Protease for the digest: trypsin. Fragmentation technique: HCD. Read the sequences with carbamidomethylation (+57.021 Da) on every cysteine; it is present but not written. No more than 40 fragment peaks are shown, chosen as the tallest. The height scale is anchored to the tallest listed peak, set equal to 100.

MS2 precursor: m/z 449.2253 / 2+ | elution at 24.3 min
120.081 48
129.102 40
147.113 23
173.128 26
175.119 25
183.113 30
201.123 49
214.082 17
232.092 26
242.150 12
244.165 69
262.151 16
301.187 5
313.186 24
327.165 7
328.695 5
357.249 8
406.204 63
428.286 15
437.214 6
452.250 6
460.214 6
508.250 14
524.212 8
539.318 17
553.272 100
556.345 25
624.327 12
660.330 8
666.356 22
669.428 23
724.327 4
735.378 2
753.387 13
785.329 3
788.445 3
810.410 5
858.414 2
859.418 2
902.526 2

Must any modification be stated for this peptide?
No, none.

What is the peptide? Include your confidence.
SGSLFGSSR (confidence 99%)

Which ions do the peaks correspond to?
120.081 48 imm(F)
129.102 40 n/a
147.113 23 n/a
173.128 26 internal SL-CO
175.119 25 y1
183.113 30 internal SL-H2O
201.123 49 internal SL
214.082 17 b3-H2O
232.092 26 b3
242.150 12 n/a
244.165 69 n/a
262.151 16 y2
301.187 5 n/a
313.186 24 n/a
327.165 7 b4-H2O
328.695 5 n/a
357.249 8 n/a
406.204 63 y4
428.286 15 n/a
437.214 6 n/a
452.250 6 n/a
460.214 6 n/a
508.250 14 n/a
524.212 8 n/a
539.318 17 n/a
553.272 100 y5
556.345 25 n/a
624.327 12 n/a
660.330 8 n/a
666.356 22 y6
669.428 23 n/a
724.327 4 n/a
735.378 2 y7-H2O
753.387 13 y7
785.329 3 n/a
788.445 3 n/a
810.410 5 y8
858.414 2 n/a
859.418 2 n/a
902.526 2 n/a

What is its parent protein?
Anaphase-promoting complex subunit 1 (ANAPC1, Q9H1A4), residues 227 to 235.

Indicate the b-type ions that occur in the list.
b3.

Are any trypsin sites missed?
Missed sites: 0.

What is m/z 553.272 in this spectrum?
m/z 553.272 is due to y5, that is, the last 5 residues (FGSSR), charge 1+.